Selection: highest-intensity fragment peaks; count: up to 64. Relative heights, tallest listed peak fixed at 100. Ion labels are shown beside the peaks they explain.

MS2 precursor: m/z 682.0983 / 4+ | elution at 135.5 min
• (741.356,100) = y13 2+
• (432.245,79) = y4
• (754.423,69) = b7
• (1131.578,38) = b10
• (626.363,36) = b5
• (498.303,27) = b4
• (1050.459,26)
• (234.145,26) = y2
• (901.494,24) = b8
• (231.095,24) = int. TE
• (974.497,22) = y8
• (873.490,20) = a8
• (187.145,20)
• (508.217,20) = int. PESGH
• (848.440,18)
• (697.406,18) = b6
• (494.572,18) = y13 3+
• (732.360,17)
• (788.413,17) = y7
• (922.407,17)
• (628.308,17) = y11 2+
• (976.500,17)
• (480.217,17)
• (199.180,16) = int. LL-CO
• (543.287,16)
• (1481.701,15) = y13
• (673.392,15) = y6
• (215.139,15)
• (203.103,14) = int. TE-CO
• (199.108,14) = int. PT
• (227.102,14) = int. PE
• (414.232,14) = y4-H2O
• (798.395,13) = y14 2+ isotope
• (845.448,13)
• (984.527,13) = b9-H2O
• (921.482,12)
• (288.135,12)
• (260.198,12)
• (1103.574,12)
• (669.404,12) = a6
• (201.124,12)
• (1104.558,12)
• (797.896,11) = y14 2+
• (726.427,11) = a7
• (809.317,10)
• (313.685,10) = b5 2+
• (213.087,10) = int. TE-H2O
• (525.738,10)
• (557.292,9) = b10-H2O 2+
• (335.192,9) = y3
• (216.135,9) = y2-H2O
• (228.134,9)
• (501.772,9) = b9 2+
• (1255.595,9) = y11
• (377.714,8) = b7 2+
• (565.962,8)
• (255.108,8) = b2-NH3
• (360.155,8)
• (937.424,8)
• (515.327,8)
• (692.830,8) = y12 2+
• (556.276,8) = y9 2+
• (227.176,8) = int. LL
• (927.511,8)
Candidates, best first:
1. DRLLQAGFTELPESGHWDIQPTSK - 99%
Mods: none
Chemical formula: C121H185N33O39
Calculated monoisotopic mass: 2724.3507 Da
Precursor error: +4.9 ppm
Intensity explained: 72%
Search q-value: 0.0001
Protein's organism: Caenorhabditis elegans
Precursor neutral mass: 2724.364 Da
Order not shown by the fragments: D1-L4, S14-G15, I19-Q20, S23-K24

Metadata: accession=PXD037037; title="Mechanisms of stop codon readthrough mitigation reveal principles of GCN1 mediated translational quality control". Organisms in this study: Caenorhabditis elegans and Homo sapiens. Enzyme: trypsin. The peptide ions were fragmented by HCD; the mass spectrometer was Q Exactive HF.